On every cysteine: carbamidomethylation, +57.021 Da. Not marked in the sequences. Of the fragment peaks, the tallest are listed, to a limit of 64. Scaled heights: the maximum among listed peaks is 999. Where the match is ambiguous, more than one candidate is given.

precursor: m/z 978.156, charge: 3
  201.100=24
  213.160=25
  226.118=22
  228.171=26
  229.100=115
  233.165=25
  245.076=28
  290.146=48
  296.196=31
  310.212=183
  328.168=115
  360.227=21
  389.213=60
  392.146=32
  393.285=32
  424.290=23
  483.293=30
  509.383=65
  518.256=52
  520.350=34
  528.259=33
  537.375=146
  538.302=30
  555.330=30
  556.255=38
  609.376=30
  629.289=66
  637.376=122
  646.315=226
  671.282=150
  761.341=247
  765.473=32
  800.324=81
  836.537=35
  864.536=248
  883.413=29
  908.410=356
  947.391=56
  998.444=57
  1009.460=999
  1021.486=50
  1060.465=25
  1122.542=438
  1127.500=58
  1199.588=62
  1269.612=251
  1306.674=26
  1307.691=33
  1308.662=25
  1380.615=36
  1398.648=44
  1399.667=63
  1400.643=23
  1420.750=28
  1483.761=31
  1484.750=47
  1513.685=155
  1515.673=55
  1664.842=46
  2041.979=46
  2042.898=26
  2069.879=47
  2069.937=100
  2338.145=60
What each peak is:
| m/z | ion |
|---|---|
| 213.160 | internal VL |
| 226.118 | internal PAG |
| 228.171 | b2 |
| 229.100 | internal PM |
| 245.076 | internal DE |
| 290.146 | y2 |
| 296.196 | internal VPV |
| 310.212 | internal PVL |
| 328.168 | internal PMV |
| 389.213 | y3 |
| 392.146 | internal DEF |
| 424.290 | b4 |
| 509.383 | a5 |
| 518.256 | y4 |
| 520.350 | b5-NH3 |
| 537.375 | b5 |
| 538.302 | internal PVLPM |
| 556.255 | internal PAGCGL |
| 629.289 | y5-NH3 |
| 637.376 | internal PVLPMV |
| 646.315 | y5 |
| 761.341 | y6 |
| 765.473 | b7 |
| 836.537 | a8 |
| 864.536 | b8 |
| 908.410 | y7 |
| 1009.460 | y8 |
| 1122.542 | y9 |
| 1199.588 | b22-NH3^2 |
| 1269.612 | y10 |
| 1398.648 | y11 |
| 1513.685 | y12 |
Peptide call: KVPVLPMVPAGCGLDEFITFDQEVDR
Certainty: 99%
Mods: only the fixed ones
Theoretical neutral mass: 2931.4511 Da
Explained intensity: 75%
From protein: Acetolactate synthase (SMACR_01814, A0A8S9A3I5)
Location: 649-674

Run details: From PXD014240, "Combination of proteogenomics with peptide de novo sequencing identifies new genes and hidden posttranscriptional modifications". Organism of origin: Sordaria macrospora. Recorded for this sample: strain: R19027 (wild type); genotype: wild type; genome: PRJNA391581; material: mycelium; time: 7 days; medium: BMM liquid medium; method: trypsin digestion, pH 8. Cleavage enzyme: trypsin.